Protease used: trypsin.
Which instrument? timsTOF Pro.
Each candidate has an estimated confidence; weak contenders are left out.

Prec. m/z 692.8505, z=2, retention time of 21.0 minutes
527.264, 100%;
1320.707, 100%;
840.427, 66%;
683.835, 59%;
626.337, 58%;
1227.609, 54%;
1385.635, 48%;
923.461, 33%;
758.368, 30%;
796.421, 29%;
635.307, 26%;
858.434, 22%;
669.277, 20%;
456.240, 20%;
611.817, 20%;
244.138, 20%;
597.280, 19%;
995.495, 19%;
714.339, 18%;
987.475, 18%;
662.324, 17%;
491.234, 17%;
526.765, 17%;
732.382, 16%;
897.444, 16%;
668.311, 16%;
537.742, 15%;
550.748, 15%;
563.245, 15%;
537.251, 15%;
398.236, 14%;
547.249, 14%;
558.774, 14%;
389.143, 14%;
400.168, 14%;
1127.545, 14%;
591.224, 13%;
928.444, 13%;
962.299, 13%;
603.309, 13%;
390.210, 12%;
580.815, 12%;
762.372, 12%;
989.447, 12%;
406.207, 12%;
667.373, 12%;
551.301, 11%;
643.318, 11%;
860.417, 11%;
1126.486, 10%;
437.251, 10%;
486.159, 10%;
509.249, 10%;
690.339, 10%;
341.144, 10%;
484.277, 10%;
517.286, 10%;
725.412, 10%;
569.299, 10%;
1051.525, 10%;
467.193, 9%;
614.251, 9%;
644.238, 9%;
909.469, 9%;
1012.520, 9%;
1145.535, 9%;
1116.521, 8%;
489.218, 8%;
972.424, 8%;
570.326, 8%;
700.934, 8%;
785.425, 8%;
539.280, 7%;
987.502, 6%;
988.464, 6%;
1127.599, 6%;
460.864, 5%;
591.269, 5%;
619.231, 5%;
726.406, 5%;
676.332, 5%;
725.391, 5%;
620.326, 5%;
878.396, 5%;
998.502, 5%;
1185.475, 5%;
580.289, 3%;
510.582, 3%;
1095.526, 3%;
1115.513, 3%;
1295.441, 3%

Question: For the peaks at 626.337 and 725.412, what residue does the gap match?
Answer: Observed 99.075, residue mass 99.068, matched to valine (V).

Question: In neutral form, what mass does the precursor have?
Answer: 1383.686 Da = 2 × (m/z − 1.00728).

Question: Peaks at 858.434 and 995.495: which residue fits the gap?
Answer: Difference 137.061, in line with histidine (H) (residue mass 137.059).

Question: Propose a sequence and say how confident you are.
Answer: VGLQM[+15.9949]DVVHQSR, confident, 99%

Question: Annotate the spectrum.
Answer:
mz,ion
244.138,y2-18
390.210,y3
398.236,b4
509.249,y4-18
527.264,y4
597.280,b11-17^2
626.337,y5
643.318,y11^2
683.835,p-18^2
725.412,y6
840.427,y7
858.434,b8
923.461,y8-64
987.475,y8
995.495,b9
1051.525,y9-64
1115.513,y9

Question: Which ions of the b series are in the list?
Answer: b4, b8 and b9.